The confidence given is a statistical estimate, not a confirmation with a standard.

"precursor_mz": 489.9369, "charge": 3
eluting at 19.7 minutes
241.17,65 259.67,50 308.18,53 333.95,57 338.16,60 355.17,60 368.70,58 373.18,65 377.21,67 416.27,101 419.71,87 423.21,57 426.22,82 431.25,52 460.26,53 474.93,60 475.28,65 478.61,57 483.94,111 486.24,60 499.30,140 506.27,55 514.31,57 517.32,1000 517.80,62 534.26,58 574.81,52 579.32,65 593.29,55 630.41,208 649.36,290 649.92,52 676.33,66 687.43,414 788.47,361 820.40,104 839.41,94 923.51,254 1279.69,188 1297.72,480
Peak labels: b2 = 308.18; internal-DKE-H2O = 355.17; internal-DKE = 373.18; b7++ = 419.71; b3 = 423.21; precursor-H2O+++ = 483.94; y9-H2O++ = 514.31; y4 = 517.32; y5 = 630.41; y11++ = 649.36; y6 = 687.43; y7 = 788.47; b7-H2O = 820.40; y11-H2O = 1279.69; y11 = 1297.72
Top hit: (cam)-LHDKETGITQLR, probability 70%
Neutral mass: 1466.789 Da

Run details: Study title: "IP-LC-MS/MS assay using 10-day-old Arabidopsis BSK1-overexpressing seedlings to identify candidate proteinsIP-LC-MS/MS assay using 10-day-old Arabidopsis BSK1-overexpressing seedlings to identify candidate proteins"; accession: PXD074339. Species: Arabidopsis thaliana. Sample details: material: seedlings; time: 10 days; extract: anti-GFP immunoprecipitation. Peptides were generated by digestion with trypsin. Run on timsTOF Pro, fragmented with CID.